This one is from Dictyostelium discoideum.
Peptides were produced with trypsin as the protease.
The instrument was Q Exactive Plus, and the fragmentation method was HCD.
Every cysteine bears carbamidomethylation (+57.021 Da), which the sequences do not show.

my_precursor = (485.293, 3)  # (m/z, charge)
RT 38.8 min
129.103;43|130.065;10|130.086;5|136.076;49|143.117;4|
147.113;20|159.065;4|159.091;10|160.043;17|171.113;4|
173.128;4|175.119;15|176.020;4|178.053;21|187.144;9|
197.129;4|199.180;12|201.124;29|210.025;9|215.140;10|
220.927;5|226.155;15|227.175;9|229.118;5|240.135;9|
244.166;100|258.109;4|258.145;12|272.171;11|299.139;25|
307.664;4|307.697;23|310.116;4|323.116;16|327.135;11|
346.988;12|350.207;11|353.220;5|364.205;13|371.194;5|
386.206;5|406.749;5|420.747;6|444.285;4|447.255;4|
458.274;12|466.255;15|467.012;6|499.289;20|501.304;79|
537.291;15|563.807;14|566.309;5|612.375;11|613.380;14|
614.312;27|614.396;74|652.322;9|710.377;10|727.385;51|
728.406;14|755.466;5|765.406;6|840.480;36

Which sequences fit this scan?
1) DIKQELIIGSIPK (prob. 99%)

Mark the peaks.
[(147.113, "y1"), (244.166, "y2"), (444.285, "y4"), (501.304, "y5"), (614.396, "y6"), (307.697, "y6^2"), (613.380, "y11^2"), (229.118, "b2"), (614.312, "b5"), (307.664, "b5^2"), (727.385, "b6"), (364.205, "b6^2"), (840.480, "b7"), (420.747, "b7^2"), (129.103, "y1-H2O"), (130.086, "y1-NH3"), (226.155, "y2-H2O"), (710.377, "b6-NH3"), (201.124, "a2"), (143.117, "int(IG-CO)"), (171.113, "int(IG)"), (199.180, "int(LI-CO)"), (227.175, "int(LI)"), (240.135, "int(IGS-H2O)"), (258.109, "int(QE)"), (258.145, "int(IGS)"), (371.194, "int(QEL)"), (386.206, "int(KQE)"), (499.289, "int(IKQE)")]

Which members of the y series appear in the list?
y1, y2, y4, y5, y6 and y11.

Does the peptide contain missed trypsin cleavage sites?
Number missed: 1, directly after K3.